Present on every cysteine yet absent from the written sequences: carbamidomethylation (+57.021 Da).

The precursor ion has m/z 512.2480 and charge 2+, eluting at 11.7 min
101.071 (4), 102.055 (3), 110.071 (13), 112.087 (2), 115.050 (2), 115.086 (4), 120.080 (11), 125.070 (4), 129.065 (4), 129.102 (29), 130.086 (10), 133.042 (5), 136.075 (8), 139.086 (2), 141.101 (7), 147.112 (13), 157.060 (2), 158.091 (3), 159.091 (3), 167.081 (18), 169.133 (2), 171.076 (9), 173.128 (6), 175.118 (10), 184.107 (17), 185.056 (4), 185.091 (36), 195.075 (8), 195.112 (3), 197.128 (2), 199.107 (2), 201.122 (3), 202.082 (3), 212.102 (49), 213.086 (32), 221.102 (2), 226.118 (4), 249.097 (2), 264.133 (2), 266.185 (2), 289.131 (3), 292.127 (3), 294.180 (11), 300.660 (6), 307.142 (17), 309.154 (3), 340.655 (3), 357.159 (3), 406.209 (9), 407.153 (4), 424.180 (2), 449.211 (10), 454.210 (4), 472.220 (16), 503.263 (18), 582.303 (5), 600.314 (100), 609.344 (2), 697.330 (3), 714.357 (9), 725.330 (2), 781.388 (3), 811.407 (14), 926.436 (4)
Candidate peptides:
#1 PDPNPPVCK, high
Calculated mass: 1022.4855 Da | Share of listed intensity explained: 70% | Protein match: NACHT, LRR and PYD domains-containing protein 3 (Nlrp3, Q8R4B8) | Position in protein: 277-285 | Stretches of unproven order: none
Matched peaks: 129.102: y1-H2O, 130.086: y1-NH3, 133.042: imm(C(cam)), 147.112: y1, 169.133: PV-CO internal, 184.107: PN-CO internal, 185.091: a2, 195.075: b2-H2O, 195.112: PP internal, 197.128: PV internal, 212.102: PN internal, 213.086: b2, 289.131: y2-H2O, 292.127: b3-H2O, 294.180: PPV internal, 300.660: y5(2+), 307.142: y2, 309.154: PNP internal, 357.159: PVC internal, 406.209: y3, 407.153: b4-NH3, 424.180: b4, 454.210: PPVC internal, 503.263: y4, 600.314: y5, 697.330: y6-NH3, 714.357: y6, 811.407: y7, 926.436: y8

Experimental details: The sample is from Mus musculus. Peptides were generated by digestion with trypsin. MS/MS on Q Exactive HF, fragmentation by HCD.